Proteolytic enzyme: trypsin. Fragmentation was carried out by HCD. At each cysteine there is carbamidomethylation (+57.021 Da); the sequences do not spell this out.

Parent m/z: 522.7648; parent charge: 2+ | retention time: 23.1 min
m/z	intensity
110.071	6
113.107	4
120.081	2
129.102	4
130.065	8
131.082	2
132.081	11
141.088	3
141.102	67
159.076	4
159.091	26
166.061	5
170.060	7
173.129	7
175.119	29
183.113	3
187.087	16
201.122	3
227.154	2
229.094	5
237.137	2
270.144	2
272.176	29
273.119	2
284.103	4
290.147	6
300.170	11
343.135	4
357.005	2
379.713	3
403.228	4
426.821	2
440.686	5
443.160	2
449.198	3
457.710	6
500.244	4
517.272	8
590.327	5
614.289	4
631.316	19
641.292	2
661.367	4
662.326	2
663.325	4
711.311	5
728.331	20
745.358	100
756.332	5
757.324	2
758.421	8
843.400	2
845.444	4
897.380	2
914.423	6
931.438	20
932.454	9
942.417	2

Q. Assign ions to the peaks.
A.
y1 175.119
y2 290.147
y3 403.228
y4 517.272
y5 631.316
y6 745.358
y7 931.438
b2 300.170
y2-NH3 273.119
y4-NH3 500.244
y5-NH3 614.289
y6-NH3 728.331
y7-NH3(2+) 457.710
a2 272.176
internal NN 229.094
internal NNN 343.135
immonium W 159.091

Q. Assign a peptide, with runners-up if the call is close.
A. LWNNNIDR
Probability: 0.99

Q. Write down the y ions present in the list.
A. y1, y2, y3, y4, y5, y6 and y7.

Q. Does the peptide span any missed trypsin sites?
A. It has none.

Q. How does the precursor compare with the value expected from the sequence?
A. The mass error is +0.2 ppm, as the calculated m/z is 522.7647.

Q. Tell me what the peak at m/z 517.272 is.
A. What appears at m/z 517.272 is y4, namely the last 4 residues (NIDR), charge 1+.